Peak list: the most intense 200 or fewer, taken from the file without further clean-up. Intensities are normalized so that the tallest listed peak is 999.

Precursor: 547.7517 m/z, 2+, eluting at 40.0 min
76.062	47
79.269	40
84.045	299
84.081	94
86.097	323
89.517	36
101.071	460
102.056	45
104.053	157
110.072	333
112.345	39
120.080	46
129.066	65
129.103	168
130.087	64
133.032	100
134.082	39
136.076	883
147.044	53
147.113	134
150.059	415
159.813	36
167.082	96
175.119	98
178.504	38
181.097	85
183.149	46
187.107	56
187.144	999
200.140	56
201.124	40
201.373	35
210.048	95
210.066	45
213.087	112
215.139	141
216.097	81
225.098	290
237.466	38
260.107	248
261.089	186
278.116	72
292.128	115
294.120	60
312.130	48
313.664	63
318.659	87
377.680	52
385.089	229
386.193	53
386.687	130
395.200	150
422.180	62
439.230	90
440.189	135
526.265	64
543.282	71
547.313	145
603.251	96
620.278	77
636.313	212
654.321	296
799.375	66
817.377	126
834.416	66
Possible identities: {"TISHSQYQM": 0.99}
Precursor error: +2.4 ppm
Share of listed intensity explained: 67%
Cleavages seen: 6 of 8
Neutral mass: 1093.489 Da
Assignments:
84.045,imm(Q-NH3)
86.097,imm(L/I)
101.071,imm(Q)
104.053,imm(M)
110.072,imm(H)
136.076,imm(Y)
150.059,y(1)
187.144,a(2)
201.124,internal-IS
215.139,b(2)
216.097,internal-SQ
225.098,internal-SH
260.107,y(2)-H2O
261.089,y(2)-NH3
278.116,y(2)
292.128,internal-QY
294.120,internal-SHS-H2O
312.130,internal-SHS
318.659,b(6)-H2O++
439.230,b(4)
440.189,internal-SHSQ
526.265,b(5)
636.313,b(6)-H2O
654.321,b(6)
799.375,b(7)-H2O
817.377,b(7)

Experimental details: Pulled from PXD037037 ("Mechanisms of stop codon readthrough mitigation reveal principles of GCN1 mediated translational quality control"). The study covers Caenorhabditis elegans and Homo sapiens. Proteolysis was carried out with trypsin. The instrument in this experiment was Q Exactive HF; ions were fragmented by HCD.